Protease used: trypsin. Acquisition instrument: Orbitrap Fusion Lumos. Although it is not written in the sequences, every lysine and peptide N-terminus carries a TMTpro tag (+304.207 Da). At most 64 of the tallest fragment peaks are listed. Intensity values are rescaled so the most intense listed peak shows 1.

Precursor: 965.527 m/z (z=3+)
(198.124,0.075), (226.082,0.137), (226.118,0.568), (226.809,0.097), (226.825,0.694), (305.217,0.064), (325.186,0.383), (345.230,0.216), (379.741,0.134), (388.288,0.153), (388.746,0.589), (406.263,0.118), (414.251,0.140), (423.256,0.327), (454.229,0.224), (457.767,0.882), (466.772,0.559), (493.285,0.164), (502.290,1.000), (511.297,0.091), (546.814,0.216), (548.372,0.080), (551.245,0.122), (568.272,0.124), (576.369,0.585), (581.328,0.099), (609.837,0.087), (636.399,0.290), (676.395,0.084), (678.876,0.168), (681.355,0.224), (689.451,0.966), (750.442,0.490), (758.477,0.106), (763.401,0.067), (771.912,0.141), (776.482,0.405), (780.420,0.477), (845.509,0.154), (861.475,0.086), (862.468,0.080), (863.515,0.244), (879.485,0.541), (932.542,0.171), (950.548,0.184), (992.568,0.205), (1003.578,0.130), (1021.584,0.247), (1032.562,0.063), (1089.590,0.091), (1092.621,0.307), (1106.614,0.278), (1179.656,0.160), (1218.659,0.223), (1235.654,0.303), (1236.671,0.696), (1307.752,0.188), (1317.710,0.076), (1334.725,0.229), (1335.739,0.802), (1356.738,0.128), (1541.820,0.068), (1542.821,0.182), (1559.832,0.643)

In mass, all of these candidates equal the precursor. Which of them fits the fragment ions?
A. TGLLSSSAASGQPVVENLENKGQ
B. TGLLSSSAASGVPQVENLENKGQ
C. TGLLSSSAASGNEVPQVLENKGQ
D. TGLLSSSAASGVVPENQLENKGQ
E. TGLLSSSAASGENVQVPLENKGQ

Candidate B. Number of matched b and y ions: 17 for A, 20 for B, 14 for C, 17 for D and 14 for E.

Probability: 99%
Peak annotations:
198.124  int PQ-CO
226.118  int PQ
305.217  intact tag
325.186  int VPQ
406.263  b1
454.229  int PQVE
548.372  a3
568.272  int PQVEN
576.369  b3
636.399  y3
676.395  int ENK
681.355  int PQVENL
689.451  b4
750.442  y4
758.477  b5-H2O
771.912  y11-NH3^2
776.482  b5
780.420  y11^2
845.509  b6-H2O
861.475  y5-H2O
863.515  b6
879.485  y5
932.542  b7-H2O
950.548  b7
992.568  y6
1003.578  b8-H2O
1021.584  b8
1089.590  y7-NH3
1092.621  b9
1106.614  y7
1179.656  b10
1218.659  b11-H2O
1235.654  y8
1236.671  b11
1307.752  a12
1334.725  y9
1335.739  b12
1541.820  y11-H2O
1559.832  y11